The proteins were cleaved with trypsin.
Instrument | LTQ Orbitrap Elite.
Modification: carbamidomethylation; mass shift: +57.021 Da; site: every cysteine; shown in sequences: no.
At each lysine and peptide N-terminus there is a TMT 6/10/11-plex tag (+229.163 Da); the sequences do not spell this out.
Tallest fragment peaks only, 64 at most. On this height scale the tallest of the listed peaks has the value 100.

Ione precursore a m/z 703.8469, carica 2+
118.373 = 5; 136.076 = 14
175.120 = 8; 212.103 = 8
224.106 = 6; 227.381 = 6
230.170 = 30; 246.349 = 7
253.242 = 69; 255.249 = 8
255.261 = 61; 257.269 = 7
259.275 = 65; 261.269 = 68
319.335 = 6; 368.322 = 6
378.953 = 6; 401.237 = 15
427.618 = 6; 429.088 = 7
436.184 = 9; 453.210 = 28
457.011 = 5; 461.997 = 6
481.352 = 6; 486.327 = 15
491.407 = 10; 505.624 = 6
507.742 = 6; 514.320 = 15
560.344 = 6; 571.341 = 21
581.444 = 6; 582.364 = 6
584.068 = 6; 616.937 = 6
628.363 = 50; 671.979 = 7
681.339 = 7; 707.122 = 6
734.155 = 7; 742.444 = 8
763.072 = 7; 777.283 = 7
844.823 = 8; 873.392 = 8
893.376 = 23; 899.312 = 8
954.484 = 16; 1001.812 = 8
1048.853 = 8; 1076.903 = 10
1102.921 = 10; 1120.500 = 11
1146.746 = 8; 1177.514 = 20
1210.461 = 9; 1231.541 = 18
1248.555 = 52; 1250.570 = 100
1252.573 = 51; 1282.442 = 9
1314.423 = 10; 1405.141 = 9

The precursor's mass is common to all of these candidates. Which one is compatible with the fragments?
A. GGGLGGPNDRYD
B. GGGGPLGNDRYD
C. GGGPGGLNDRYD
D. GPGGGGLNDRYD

It's A: GGGLGGPNDRYD. The b and y ions that match come to 8 for A, 4 for B, 4 for C and 3 for D.

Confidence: 99%
Fragment assignments: 453.210 [y3]; 893.376 [y8]; 1120.500 [y11]; 401.237 [b3]; 514.320 [b4]; 571.341 [b5]; 628.363 [b6]; 954.484 [b9]; 436.184 [y3-NH3]; 486.327 [a4]; 136.076 [Imm-Y]; 230.170 [cleaved tag]